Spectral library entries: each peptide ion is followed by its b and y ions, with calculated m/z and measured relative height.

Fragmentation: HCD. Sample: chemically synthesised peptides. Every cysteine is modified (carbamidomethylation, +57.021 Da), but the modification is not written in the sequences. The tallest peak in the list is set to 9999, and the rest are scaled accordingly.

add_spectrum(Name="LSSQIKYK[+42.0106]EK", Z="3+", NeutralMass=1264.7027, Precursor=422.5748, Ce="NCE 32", peaks={
    147.113: (1400, "y1"),
    201.123: (900, "b2"),
    276.155: (900, "y2"),
    369.213: (300, "y5++"),
    416.214: (600, "b4"),
    425.755: (600, "y6++"),
    446.261: (2099, "y3"),
    489.785: (600, "y7++"),
    533.301: (4099, "y8++"),
    576.817: (9999, "y9++"),
    609.324: (5600, "y4"),
    737.419: (6401, "y5"),
    850.503: (5097, "y6"),
    978.562: (800, "y7")
})

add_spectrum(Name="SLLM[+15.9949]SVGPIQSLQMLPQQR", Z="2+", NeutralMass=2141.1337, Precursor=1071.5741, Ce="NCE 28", peaks={
    175.119: (400, "y1"),
    201.123: (300, "b2"),
    303.178: (400, "y2"),
    314.207: (700, "b3"),
    431.236: (300, "y3"),
    461.243: (1000, "b4"),
    528.289: (9999, "y4"),
    548.275: (500, "b5"),
    641.373: (1899, "y5"),
    647.343: (700, "b6"),
    704.365: (500, "b7"),
    719.895: (100, "y12++"),
    748.406: (300, "y13++"),
    772.413: (1400, "y6"),
    797.940: (200, "y14++"),
    900.472: (1400, "y7"),
    914.502: (300, "b9"),
    914.974: (500, "y16++"),
    971.516: (300, "y17++"),
    1013.556: (500, "y8"),
    1042.560: (100, "b10"),
    1100.588: (1300, "y9"),
    1129.592: (300, "b11"),
    1228.647: (1200, "y10"),
    1370.735: (300, "b13"),
    1438.783: (1899, "y12"),
    1495.805: (3798, "y13"),
    1501.775: (300, "b14"),
    1594.873: (300, "y14"),
    1614.859: (300, "b15"),
    1681.905: (300, "y15")
})

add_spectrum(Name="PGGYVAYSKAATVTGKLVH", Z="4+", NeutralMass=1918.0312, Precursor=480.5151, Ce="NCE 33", peaks={
    155.081: (700, "b2"),
    156.077: (9999, "y1"),
    212.103: (800, "b3"),
    255.145: (1200, "y2"),
    327.700: (800, "y6++"),
    368.229: (600, "y3"),
    375.166: (1999, "b4"),
    377.235: (300, "y7++"),
    427.758: (200, "y8++"),
    474.235: (1600, "b5"),
    498.795: (400, "y10++"),
    545.272: (1600, "b6"),
    553.346: (1700, "y5"),
    562.843: (200, "y11++"),
    606.359: (500, "y12++"),
    654.393: (1800, "y6"),
    687.891: (600, "y13++"),
    708.335: (500, "b7"),
    723.409: (700, "y14++"),
    772.943: (400, "y15++"),
    854.509: (300, "y8"),
    996.584: (400, "y10")
})

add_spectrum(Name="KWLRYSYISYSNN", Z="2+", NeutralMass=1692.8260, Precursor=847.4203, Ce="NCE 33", peaks={
    133.061: (7499, "y1"),
    247.104: (9999, "y2"),
    315.182: (900, "b2"),
    334.136: (6601, "y3"),
    428.266: (500, "b3"),
    497.199: (1400, "y4"),
    499.266: (2099, "b7++"),
    555.808: (2900, "b8++"),
    584.231: (1000, "y5"),
    584.367: (3100, "b4"),
    599.324: (2800, "b9++"),
    680.856: (1100, "b10++"),
    724.372: (1000, "b11++"),
    747.430: (700, "b5"),
    781.394: (800, "b12++"),
    834.462: (2400, "b6"),
    997.525: (5497, "b7"),
    1110.609: (6298, "b8"),
    1197.641: (3601, "b9"),
    1360.705: (1600, "b10"),
    1447.737: (600, "b11")
})

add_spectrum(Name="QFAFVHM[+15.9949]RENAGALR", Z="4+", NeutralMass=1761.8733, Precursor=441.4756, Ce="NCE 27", peaks={
    175.119: (700, "y1"),
    244.153: (100, "y5++"),
    288.203: (800, "y2"),
    359.240: (800, "y3"),
    390.865: (4799, "y10+++"),
    416.262: (1800, "y4"),
    423.888: (4799, "y11+++"),
    443.746: (1100, "y8++"),
    472.910: (6298, "y12+++"),
    487.299: (700, "y5"),
    496.589: (9999, "y13+++"),
    517.255: (3701, "b8++"),
    545.612: (1100, "y14+++"),
    585.793: (6201, "y10++"),
    601.342: (500, "y6"),
    635.328: (2800, "y11++"),
    708.862: (700, "y12++"),
    744.380: (100, "y13++")
})

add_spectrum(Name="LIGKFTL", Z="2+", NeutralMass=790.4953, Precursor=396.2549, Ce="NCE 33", peaks={
    132.102: (1500, "y1"),
    227.175: (1400, "b2"),
    233.150: (1800, "y2"),
    339.713: (200, "y6++"),
    380.218: (1800, "y3"),
    508.313: (1200, "y4"),
    559.360: (200, "b5"),
    565.334: (9999, "y5"),
    660.408: (1300, "b6"),
    678.419: (2500, "y6")
})

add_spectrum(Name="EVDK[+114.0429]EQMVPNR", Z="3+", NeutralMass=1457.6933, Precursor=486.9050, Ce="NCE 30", peaks={
    175.119: (800, "y1"),
    193.611: (600, "y3++"),
    229.118: (200, "b2"),
    243.145: (100, "y4++"),
    289.162: (300, "y2"),
    358.167: (300, "b5++"),
    386.215: (9999, "y3"),
    485.283: (2099, "y4"),
    558.285: (100, "y8++"),
    616.324: (2099, "y5"),
    715.326: (200, "b5"),
    744.382: (500, "y6"),
    843.384: (200, "b6"),
    873.425: (400, "y7"),
    974.425: (300, "b7")
})

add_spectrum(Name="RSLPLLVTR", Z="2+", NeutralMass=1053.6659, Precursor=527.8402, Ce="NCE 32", peaks={
    175.119: (9999, "y1"),
    227.642: (500, "b4++"),
    244.140: (800, "b2"),
    276.167: (1000, "y2"),
    284.184: (200, "b5++"),
    340.726: (800, "b6++"),
    349.732: (1000, "y6++"),
    357.224: (1400, "b3"),
    375.235: (600, "y3"),
    390.261: (400, "b7++"),
    406.274: (200, "y7++"),
    440.784: (700, "b8++"),
    488.319: (700, "y4"),
    567.361: (4099, "b5"),
    601.403: (500, "y5"),
    680.445: (7099, "b6"),
    698.456: (5898, "y6"),
    779.514: (4299, "b7"),
    811.540: (2300, "y7"),
    880.561: (3601, "b8"),
    898.572: (6298, "y8")
})

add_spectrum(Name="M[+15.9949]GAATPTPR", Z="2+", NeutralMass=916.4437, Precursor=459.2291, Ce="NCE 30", peaks={
    175.119: (600, "y1"),
    205.064: (7201, "b2"),
    235.640: (400, "y4++"),
    272.172: (700, "y2"),
    276.101: (3701, "b3"),
    347.138: (1300, "b4"),
    470.272: (9999, "y4"),
    571.320: (4599, "y5"),
    642.357: (8197, "y6"),
    713.394: (2800, "y7"),
    770.416: (2400, "y8")
})

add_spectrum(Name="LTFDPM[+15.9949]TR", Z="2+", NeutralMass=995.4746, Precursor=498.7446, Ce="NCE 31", peaks={
    175.119: (200, "y1"),
    215.139: (2400, "b2"),
    260.631: (1300, "y4++"),
    276.167: (200, "y2"),
    477.234: (100, "b4"),
    520.255: (9999, "y4"),
    635.282: (2199, "y5"),
    782.350: (4099, "y6"),
    883.398: (1800, "y7")
})

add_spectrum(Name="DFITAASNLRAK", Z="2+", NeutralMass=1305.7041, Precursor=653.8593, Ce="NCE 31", peaks={
    147.113: (1700, "y1"),
    218.150: (500, "y2"),
    263.103: (8398, "b2"),
    374.251: (500, "y3"),
    376.187: (2199, "b3"),
    380.227: (300, "y7++"),
    415.746: (600, "y8++"),
    466.270: (3100, "y9++"),
    477.234: (1700, "b4"),
    487.335: (300, "y4"),
    522.812: (3200, "y10++"),
    548.271: (500, "b5"),
    596.346: (600, "y11++"),
    601.378: (800, "y5"),
    619.309: (400, "b6"),
    688.410: (3601, "y6"),
    759.447: (6201, "y7"),
    830.484: (5800, "y8"),
    931.532: (9999, "y9"),
    1044.616: (1300, "y10"),
    1089.569: (300, "b10"),
    1160.606: (200, "b11")
})

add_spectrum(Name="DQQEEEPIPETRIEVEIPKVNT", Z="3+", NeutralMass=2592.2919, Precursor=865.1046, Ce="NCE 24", peaks={
    244.093: (1647, "b2"),
    372.151: (1177, "b3"),
    501.194: (1412, "b4"),
    558.325: (1765, "y5"),
    630.237: (823, "b5"),
    699.901: (471, "y12++"),
    759.279: (1765, "b6"),
    800.451: (471, "y7"),
    812.949: (7529, "y14++"),
    918.017: (9999, "y16++"),
    969.416: (1412, "b8"),
    982.539: (2705, "y17++"),
    1047.060: (3176, "y18++"),
    1111.581: (3293, "y19++"),
    1175.610: (941, "y20++")
})

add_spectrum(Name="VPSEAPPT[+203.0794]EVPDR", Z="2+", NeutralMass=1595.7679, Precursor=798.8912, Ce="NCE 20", peaks={
    175.119: (700, "y1"),
    197.128: (800, "b2"),
    284.160: (100, "b3"),
    387.199: (1000, "y3"),
    413.203: (1500, "b4"),
    484.240: (9999, "b5"),
    486.267: (700, "y4"),
    557.275: (3300, "y8++"),
    581.293: (200, "b6"),
    592.793: (200, "y9++"),
    749.357: (3300, "y12++"),
    1016.490: (200, "y7"),
    1111.515: (200, "b9"),
    1113.542: (8998, "y8"),
    1184.579: (900, "y9"),
    1210.584: (400, "b10"),
    1400.654: (800, "y11"),
    1422.663: (200, "b12")
})